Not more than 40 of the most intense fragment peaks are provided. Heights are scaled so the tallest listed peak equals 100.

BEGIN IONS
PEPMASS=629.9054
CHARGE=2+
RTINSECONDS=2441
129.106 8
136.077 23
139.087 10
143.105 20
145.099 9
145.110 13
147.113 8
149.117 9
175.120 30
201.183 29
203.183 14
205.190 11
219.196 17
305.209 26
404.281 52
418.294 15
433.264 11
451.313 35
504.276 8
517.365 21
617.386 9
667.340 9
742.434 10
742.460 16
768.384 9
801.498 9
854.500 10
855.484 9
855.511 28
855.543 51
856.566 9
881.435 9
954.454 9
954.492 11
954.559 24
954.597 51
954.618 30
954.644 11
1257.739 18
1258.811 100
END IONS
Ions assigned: y1 at 175.120 | y7 at 742.460 | y8 at 855.543 | b1 at 404.281 | b2 at 517.365 | parent at 1258.811
First choice: [iTRAQ8plex]-VLAVNILGR, confident, 98%
Molecular formula: C50[13C]7H103N16[15N]O14; Precursor mass error: -9.0 ppm; From protein: AP-1 complex subunit gamma (AP1G2, A0ABI7ZUS7); Position in protein: 308-316; Species: Felis catus; Observed mass: 1257.796 Da

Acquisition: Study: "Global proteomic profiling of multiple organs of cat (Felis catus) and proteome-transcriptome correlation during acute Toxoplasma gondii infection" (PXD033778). organism=Felis catus. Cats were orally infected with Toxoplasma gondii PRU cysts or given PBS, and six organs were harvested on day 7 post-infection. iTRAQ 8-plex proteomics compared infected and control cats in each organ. Proteins were digested with trypsin. The instrument used was TripleTOF 5600.